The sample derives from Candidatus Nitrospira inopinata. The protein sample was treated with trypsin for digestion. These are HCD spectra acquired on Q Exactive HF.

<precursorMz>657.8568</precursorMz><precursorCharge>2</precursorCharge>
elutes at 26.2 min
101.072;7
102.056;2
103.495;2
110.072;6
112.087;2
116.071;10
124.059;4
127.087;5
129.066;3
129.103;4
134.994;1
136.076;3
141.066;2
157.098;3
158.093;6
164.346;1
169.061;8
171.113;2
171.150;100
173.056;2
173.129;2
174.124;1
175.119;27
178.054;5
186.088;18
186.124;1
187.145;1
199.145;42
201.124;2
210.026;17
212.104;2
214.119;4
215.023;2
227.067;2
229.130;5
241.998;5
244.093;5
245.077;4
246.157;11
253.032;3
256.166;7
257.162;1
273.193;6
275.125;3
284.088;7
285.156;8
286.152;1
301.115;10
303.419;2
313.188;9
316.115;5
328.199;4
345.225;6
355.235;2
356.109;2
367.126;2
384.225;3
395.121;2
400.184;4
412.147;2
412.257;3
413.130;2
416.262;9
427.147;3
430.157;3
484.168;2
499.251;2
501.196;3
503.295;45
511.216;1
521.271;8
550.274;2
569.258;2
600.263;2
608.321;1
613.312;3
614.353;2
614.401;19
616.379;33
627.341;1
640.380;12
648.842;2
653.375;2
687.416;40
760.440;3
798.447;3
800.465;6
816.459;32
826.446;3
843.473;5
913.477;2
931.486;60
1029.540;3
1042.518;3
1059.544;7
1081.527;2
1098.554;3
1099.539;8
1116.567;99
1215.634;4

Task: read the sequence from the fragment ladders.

Converting the precursor at m/z 657.8568 (2+) to neutral mass gives 1313.699 Da.

y ions read from the C-terminal end; the starting point is water plus a proton (19.018):
y1 175.119: +156.101 = R
y2 246.157: +71.038 = A
y3 345.225: +99.068 = V
y4 416.262: +71.037 = A
y5 503.295: +87.033 = S
y6 616.379: +113.084 = L/I
y7 687.416: +71.037 = A
y8 816.459: +129.043 = E
y9 931.486: +115.027 = D
y10 1059.544: +128.058 = Q
y11 1116.567: +57.023 = G
y12 1215.634: +99.067 = V
Last y ion to MH+: 99.07 = V

b series read N-terminus first; origin at a proton (1.007):
b2 199.145: +198.138 = possibly V + V
b3 256.166: +57.021 = G
b4 384.225: +128.059 = Q
b5 499.251: +115.026 = D

The peptide comes out as VVGQDEAISAVAR, calculated mass 1313.694 Da. The masses do not tell L from I, so that choice is not read from the ladders.

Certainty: 99%
Peak assignments: 175.119 -> y1 | 246.157 -> y2 | 345.225 -> y3 | 416.262 -> y4 | 503.295 -> y5 | 616.379 -> y6 | 687.416 -> y7 | 816.459 -> y8 | 931.486 -> y9 | 1059.544 -> y10 | 1116.567 -> y11 | 1215.634 -> y12 | 608.321 -> y12^2 | 199.145 -> b2 | 256.166 -> b3 | 384.225 -> b4 | 499.251 -> b5 | 158.093 -> y1-NH3 | 229.130 -> y2-NH3 | 328.199 -> y3-NH3 | 798.447 -> y8-H2O | 913.477 -> y9-H2O | 1042.518 -> y10-NH3 | 521.271 -> y10-H2O^2 | 1098.554 -> y11-H2O | 1099.539 -> y11-NH3 | 550.274 -> y11-NH3^2 | 171.150 -> a2 | 129.103 -> int(VG-CO) | 157.098 -> int(VG) | 171.113 -> int(AV) | 173.129 -> int(IS-CO) | 186.088 -> int(GQ) | 201.124 -> int(IS) | 227.067 -> int(DE-H2O) | 244.093 -> int(QD) | 245.077 -> int(DE) | 285.156 -> int(VGQ) | 301.115 -> int(GQD) | 316.115 -> int(DEA) | 400.184 -> int(VGQD) | 430.157 -> int(GQDE) | 101.072 -> Imm-Q | 102.056 -> Imm-E | 112.087 -> Imm-R-NH3